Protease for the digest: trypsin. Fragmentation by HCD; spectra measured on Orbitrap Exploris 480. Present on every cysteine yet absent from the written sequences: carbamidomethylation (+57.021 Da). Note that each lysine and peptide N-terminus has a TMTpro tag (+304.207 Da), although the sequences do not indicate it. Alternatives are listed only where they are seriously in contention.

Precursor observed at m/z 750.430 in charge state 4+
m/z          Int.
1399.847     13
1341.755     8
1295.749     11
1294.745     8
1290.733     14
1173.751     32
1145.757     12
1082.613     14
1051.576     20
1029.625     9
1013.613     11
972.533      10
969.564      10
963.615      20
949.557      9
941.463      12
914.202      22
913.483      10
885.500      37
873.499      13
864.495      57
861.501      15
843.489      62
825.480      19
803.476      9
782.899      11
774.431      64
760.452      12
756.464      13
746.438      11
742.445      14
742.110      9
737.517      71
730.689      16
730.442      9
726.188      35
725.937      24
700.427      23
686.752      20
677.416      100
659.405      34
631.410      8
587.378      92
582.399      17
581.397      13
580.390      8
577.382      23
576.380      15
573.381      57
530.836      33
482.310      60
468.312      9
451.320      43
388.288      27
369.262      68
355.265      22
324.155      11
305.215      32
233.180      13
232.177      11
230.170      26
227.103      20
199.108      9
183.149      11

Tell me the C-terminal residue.
K (lysine).

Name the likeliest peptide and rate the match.
KPEPIPEPKEPS(+79.97)PEK (99%)

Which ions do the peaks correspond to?
451.32 y1
677.42 y3
941.46 y5
913.48 y10(2+)
737.52 b1
369.26 b1(2+)
963.62 b3
482.31 b3(2+)
530.84 b4(2+)
1173.75 b5
587.38 b5(2+)
1399.85 b7
700.43 b7(2+)
1029.63 b10(2+)
686.75 b10(3+)
659.41 y3-18
746.44 y4-98
843.49 y5-98
972.53 y6-98
864.50 y10-98(2+)
969.56 y12-98(2+)
1082.61 y14-98(2+)
1145.76 a5
725.94 prec-98(4+)
199.11 int(PE-28)
227.10 int(PE)
324.16 int(PEP)
885.50 int(PEPKE)
305.22 intact tag
726.19 prec-98(4+) isotope

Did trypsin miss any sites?
Cleavage was missed after K9, for a total of 1.

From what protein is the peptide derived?
Serine/arginine repetitive matrix protein 1 (SRRM1, Q8IYB3), residues 249 to 263.